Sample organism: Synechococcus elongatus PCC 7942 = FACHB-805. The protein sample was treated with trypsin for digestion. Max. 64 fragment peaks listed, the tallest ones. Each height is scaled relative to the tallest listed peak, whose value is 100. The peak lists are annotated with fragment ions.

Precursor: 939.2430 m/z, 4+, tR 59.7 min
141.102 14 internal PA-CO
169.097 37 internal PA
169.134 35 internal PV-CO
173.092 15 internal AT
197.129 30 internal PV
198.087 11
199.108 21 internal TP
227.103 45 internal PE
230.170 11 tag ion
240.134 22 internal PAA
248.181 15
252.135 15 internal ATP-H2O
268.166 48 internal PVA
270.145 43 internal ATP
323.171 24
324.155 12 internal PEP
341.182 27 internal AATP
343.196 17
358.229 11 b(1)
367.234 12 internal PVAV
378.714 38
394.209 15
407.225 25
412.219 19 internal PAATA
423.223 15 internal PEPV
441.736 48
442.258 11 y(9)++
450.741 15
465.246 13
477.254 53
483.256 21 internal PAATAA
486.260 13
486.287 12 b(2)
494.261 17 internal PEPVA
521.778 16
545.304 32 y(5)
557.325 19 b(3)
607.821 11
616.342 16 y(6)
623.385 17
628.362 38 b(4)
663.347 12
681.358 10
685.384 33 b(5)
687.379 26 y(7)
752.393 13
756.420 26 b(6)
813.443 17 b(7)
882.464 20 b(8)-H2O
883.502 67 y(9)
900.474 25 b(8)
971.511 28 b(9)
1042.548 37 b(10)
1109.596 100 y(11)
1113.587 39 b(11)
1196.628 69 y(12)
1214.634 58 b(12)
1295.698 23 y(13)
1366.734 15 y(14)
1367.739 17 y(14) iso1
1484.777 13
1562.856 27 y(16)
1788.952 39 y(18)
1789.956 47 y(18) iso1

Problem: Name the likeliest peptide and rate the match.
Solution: [+229.1629]-QQAAGAGSAAATPATPAATAAPEPVAVSPEPVAAPTATR
Chance of being right: 99%

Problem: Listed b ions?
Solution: b1, b2, b3, b4, b5, b6, b7, b8, b9, b10, b11 and b12.

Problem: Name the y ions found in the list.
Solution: y5, y6, y7, y9, y11, y12, y13, y14, y16 and y18.

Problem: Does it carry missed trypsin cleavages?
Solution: Zero.

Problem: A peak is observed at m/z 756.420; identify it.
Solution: The identity of the m/z 756.420 peak is b(6): the first 6 residues (QQAAGA), charge 1+.